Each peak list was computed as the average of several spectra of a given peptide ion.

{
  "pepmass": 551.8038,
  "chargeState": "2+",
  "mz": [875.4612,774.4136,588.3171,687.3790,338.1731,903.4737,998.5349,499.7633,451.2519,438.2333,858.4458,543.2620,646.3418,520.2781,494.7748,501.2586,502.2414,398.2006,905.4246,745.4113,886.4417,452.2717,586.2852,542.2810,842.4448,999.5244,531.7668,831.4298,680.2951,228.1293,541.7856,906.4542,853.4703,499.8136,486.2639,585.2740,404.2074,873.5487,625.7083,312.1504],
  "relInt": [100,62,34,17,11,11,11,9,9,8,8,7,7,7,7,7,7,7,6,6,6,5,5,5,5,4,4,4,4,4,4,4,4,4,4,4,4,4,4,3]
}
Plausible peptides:
  NITSVHIYR	high, 99%
Explained peaks: y2 at 338.1731; y3 at 451.2519; y4 at 588.3171; y5 at 687.3790; y6 at 774.4136; y7 at 875.4612; y7++ at 438.2333; y8++ at 494.7748; b2 at 228.1293; y8-NH3++ at 486.2639; b3-NH3 at 312.1504; b4-H2O at 398.2006

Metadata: Species sampled: Zea mays. Fragmentation used: CID.